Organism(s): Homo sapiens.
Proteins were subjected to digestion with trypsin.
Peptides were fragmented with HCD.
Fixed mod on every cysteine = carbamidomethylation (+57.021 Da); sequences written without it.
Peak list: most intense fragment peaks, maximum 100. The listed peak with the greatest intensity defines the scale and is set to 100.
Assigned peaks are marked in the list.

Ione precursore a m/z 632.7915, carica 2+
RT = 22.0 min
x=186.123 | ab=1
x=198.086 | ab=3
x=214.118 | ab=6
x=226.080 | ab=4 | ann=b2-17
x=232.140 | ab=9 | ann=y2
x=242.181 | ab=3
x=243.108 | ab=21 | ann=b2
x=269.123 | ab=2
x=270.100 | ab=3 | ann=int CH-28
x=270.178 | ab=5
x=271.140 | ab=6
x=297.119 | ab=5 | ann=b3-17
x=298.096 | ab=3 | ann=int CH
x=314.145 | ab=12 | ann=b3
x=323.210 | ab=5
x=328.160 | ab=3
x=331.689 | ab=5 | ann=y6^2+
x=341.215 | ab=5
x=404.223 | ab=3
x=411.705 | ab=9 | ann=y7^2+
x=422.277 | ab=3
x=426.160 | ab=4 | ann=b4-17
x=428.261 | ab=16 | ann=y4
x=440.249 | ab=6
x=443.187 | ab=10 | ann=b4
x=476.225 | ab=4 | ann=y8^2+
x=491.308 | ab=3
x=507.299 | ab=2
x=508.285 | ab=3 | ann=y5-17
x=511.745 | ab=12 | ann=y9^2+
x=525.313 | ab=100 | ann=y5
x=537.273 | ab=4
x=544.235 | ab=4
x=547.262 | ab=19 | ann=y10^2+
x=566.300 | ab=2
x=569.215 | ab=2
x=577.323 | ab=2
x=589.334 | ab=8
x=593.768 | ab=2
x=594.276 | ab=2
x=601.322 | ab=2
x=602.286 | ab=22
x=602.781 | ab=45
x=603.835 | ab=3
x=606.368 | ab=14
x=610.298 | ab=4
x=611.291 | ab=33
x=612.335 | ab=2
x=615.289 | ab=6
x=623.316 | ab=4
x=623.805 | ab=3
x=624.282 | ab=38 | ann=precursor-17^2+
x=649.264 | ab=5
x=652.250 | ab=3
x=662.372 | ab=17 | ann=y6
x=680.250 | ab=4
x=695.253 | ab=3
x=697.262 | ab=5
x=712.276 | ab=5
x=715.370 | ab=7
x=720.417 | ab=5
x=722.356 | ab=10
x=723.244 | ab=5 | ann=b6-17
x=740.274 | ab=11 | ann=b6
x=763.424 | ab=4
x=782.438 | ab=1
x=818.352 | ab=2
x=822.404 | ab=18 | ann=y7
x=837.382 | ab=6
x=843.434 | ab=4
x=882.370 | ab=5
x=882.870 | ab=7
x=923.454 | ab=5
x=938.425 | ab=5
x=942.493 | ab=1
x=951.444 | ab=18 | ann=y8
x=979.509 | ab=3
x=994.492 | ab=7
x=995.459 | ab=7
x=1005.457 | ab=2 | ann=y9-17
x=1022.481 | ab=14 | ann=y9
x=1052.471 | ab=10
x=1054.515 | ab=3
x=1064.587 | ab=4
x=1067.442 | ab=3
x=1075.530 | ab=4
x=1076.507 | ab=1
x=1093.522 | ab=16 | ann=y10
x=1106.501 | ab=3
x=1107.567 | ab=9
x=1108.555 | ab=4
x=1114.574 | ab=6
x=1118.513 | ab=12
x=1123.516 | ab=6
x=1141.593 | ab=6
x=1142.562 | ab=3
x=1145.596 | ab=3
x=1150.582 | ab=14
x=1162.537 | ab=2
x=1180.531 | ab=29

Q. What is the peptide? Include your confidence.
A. (carb)-QAAECHPPVGR 90%

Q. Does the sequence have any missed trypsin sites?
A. None present.

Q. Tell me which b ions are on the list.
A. b2, b3, b4 and b6.

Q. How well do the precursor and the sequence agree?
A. The theoretical m/z is 632.7962, which gives an error of -7.4 ppm.